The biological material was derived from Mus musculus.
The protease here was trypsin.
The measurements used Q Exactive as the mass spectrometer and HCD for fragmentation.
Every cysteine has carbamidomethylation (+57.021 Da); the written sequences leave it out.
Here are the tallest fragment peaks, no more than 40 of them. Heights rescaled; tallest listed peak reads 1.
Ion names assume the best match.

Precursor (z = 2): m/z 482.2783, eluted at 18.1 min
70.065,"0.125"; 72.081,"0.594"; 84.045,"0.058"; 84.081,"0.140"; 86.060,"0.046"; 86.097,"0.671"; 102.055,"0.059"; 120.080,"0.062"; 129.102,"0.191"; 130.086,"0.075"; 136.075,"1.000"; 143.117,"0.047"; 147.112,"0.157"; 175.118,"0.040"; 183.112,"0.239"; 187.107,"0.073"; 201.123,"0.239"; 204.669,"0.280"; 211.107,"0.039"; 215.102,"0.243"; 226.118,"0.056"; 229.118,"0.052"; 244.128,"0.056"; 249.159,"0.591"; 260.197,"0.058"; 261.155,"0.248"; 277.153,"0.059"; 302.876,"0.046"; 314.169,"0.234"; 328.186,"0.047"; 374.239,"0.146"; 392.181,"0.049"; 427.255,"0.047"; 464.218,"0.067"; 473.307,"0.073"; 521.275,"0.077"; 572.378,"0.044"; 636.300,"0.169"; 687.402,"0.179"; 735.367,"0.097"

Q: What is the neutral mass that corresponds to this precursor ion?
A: In daltons, 962.542, from (m/z − 1.00728) × 2.

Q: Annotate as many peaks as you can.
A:
y1 +K: 147.112
y2 +N: 261.155
y3 +I: 374.239
y4 +V: 473.307
y5 +V: 572.378
y6 +D: 687.402
b2 +YI: 277.153
b3 +D: 392.181
y1-H2O: 129.102
y1-NH3: 130.086
y2-NH3: 244.128
a2: 249.159
internal DV-CO: 187.107
internal ID-CO: 201.123
internal DV: 215.102
internal ID: 229.118
internal DVV: 314.169
internal IDV: 328.186
internal IDVV: 427.255
immonium V: 72.081
immonium K-NH3: 84.081
immonium L/I: 86.097
immonium Y: 136.075

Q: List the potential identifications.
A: YIDVVINK
Conf.: 99%

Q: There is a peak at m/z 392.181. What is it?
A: Peak m/z 392.181 -> b3: the first 3 residues (YID), charge 1+.

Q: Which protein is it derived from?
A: KH domain-containing, RNA-binding, signal transduction-associated protein 3 (Khdrbs3, Q9R226), residues 45 to 52.

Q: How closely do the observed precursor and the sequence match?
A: The theoretical value, m/z 482.2791, yields a relative error of -1.7 ppm.

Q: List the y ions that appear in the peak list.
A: y1, y2, y3, y4, y5 and y6.